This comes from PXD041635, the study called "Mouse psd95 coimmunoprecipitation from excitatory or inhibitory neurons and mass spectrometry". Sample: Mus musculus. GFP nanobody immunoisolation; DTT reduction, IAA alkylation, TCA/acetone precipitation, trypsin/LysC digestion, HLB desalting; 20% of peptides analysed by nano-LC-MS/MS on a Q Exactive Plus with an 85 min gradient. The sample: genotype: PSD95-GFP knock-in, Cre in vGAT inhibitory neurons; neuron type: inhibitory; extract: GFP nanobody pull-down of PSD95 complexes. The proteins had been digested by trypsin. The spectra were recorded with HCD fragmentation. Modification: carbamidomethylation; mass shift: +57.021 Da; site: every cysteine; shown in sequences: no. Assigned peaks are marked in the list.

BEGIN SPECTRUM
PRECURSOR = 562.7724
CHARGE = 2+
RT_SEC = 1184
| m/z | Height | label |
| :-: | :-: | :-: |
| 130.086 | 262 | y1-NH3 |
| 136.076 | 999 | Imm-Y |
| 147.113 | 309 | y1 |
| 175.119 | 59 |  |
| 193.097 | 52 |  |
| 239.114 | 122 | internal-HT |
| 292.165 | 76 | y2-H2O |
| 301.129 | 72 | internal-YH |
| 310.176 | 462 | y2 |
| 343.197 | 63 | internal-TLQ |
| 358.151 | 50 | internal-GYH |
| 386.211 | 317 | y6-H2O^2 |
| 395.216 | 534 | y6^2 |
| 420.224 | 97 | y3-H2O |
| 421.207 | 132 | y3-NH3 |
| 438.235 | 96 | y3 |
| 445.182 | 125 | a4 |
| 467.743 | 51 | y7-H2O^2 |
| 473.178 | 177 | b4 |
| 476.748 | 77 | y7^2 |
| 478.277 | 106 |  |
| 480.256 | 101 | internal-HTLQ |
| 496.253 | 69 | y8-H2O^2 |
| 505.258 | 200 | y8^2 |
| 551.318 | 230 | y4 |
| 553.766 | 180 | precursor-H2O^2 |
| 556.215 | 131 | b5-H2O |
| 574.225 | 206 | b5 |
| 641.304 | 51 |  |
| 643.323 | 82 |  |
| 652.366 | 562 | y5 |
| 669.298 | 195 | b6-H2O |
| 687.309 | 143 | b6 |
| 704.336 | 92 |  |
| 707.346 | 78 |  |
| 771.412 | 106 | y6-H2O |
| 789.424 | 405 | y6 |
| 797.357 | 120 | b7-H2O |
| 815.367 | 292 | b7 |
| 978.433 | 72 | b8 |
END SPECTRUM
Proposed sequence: DGYHTLQYK
Probability correct: 99%
Could also be: none close
Elemental formula: C51H73N13O16; Calculated monoisotopic mass: 1123.5298 Da; Explained intensity: 93%; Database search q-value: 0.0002; Protein: Disks large-associated protein 1 (Dlgap1, Q9D415); Neutral mass: 1123.530 Da